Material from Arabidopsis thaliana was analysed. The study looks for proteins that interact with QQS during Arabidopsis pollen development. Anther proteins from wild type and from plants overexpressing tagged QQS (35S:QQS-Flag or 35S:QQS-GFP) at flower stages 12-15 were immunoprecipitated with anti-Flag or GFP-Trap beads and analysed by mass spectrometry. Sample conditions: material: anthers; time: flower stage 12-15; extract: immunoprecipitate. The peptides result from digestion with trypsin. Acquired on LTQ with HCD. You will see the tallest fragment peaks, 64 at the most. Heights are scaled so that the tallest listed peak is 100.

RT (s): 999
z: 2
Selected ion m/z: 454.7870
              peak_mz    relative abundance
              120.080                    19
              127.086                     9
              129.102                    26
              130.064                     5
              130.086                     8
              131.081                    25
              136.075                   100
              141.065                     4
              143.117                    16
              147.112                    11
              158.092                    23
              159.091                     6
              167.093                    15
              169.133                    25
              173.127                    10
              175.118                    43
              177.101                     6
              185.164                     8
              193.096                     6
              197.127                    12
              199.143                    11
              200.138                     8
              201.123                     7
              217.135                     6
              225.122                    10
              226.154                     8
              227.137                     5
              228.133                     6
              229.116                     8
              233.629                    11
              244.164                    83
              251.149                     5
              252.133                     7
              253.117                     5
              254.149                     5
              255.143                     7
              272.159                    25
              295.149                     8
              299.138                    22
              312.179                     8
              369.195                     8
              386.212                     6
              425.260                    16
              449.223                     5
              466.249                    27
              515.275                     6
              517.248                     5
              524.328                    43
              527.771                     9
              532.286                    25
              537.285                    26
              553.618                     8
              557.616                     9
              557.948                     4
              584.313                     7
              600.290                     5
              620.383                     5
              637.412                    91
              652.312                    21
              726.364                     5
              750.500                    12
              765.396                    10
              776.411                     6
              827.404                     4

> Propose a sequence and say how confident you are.
(cam)-TLIVIHR
Estimated confidence: high

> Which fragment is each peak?
a1 at 131.081 | y1-17 at 158.092 | y1 at 175.118 | a2 at 244.164 | b2-18 at 254.149 | b2 at 272.159 | y2-17 at 295.149 | y2 at 312.179 | y3 at 425.260 | y4 at 524.328 | y5-17 at 620.383 | y5 at 637.412 | y6 at 750.500

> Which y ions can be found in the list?
y1, y2, y3, y4, y5 and y6.

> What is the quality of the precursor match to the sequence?
The error is -1.0 ppm, given a calculated m/z of 454.7874.